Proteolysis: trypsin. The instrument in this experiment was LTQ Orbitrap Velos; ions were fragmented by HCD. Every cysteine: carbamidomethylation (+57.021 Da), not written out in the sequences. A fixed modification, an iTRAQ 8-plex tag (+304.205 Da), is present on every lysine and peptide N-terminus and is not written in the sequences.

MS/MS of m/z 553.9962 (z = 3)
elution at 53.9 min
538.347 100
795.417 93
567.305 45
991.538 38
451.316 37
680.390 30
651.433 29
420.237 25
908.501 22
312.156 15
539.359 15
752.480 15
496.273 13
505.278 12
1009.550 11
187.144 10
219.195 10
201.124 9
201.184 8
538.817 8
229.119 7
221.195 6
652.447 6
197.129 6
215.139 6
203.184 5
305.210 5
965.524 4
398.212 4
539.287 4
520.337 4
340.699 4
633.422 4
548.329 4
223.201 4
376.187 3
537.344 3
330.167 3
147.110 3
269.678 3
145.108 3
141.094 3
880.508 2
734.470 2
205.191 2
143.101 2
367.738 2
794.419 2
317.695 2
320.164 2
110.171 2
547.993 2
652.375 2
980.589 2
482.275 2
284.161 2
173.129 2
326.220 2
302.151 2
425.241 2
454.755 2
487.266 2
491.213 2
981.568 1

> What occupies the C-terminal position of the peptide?
Lysine, symbol K.

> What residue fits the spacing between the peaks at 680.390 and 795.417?
The residue mass of aspartate (D) is 115.027, which matches the gap of 115.027.

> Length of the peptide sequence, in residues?
9 amino acid residues.

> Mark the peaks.
451.32 [y1 +K], 538.35 [y2 +S], 269.68 [y2++], 651.43 [y3 +L], 326.22 [y3++], 752.48 [y4 +T], 980.59 [y6 +DL], 420.24 [b1 +D], 567.31 [b2 +F], 680.39 [b3 +I], 795.42 [b4 +D], 908.50 [b5 +L], 1009.55 [b6 +T], 520.34 [y2-H2O], 633.42 [y3-H2O], 734.47 [y4-H2O], 367.74 [y4-H2O++], 991.54 [b6-H2O], 880.51 [a5], 547.99 [precursor-H2O+++], 173.13 [int LS-CO], 187.14 [int LT-CO], 197.13 [int LT-H2O], 201.12 [int LS], 215.14 [int LT], 229.12 [int ID], 312.16 [int DLT-H2O], 330.17 [int DLT], 376.19 [int FID], 305.21 [tag ion], 539.36 [y2 M+1], 548.33 [precursor-H2O+++ M+1]

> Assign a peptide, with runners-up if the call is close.
DFIDLTLSK 99%

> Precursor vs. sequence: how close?
The error is -2.2 ppm, given a calculated m/z of 553.9974.

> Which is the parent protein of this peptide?
GTP-binding protein 4 (Gtpbp4, Q99P77, Rattus norvegicus), residues 17 to 25 (other genes whose proteins hold it: 1).

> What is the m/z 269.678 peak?
m/z 269.678 is due to y2++, that is, the last 2 residues (SK), charge 2+.

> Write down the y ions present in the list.
y1, y2, y3, y4 and y6.